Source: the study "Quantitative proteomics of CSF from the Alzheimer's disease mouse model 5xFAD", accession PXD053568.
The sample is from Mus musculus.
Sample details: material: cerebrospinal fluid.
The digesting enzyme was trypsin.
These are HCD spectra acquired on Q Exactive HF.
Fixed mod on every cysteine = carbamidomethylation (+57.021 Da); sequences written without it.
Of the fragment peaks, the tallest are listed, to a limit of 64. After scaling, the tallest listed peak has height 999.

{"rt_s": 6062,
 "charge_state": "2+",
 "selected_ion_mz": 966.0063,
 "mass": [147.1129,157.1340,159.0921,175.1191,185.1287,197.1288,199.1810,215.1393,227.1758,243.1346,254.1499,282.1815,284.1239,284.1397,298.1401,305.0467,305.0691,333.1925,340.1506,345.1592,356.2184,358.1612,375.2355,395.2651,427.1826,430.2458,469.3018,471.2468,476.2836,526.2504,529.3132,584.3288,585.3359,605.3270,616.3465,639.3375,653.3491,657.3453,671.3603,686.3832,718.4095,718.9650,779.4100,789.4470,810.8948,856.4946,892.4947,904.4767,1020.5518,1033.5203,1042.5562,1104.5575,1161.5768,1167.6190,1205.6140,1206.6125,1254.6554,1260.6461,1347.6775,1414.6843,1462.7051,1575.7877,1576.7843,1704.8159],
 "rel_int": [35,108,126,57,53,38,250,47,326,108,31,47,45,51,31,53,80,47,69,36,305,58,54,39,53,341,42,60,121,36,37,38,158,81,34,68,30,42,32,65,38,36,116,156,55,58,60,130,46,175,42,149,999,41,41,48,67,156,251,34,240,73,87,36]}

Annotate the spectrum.
mz,ion
175.1191,y1 +R
375.2355,y3 +SL
476.2836,y4 +T
605.3270,y5 +E
718.4095,y6 +L
789.4470,y7 +A
904.4767,y8 +D
1033.5203,y9 +E
1104.5575,y10 +A
1161.5768,y11 +G
1260.6461,y12 +V
1347.6775,y13 +S
1462.7051,y14 +D
1575.7877,y15 +I
227.1758,b2 +LL
356.2184,b3 +E
469.3018,b4 +I
584.3288,b5 +D
671.3603,b6 +S
653.3491,b6-H2O
199.1810,a2
157.1340,AL-CO internal
185.1287,AL internal
215.1393,LE-CO internal
243.1346,LE internal
340.1506,EID-H2O internal
358.1612,EID internal
471.2468,LEID internal
1576.7843,y15 isotope

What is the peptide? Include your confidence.
LLEIDSVGAEDALETSLR (confidence 0.99)

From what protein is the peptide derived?
Platelet-derived growth factor subunit A (Pdgfa, P20033), residues 47 to 64.

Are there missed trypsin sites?
It has none.

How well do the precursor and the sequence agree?
Theoretical m/z 966.0020; mass error +4.4 ppm.

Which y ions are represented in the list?
y1, y3, y4, y5, y6, y7, y8, y9, y10, y11, y12, y13, y14 and y15.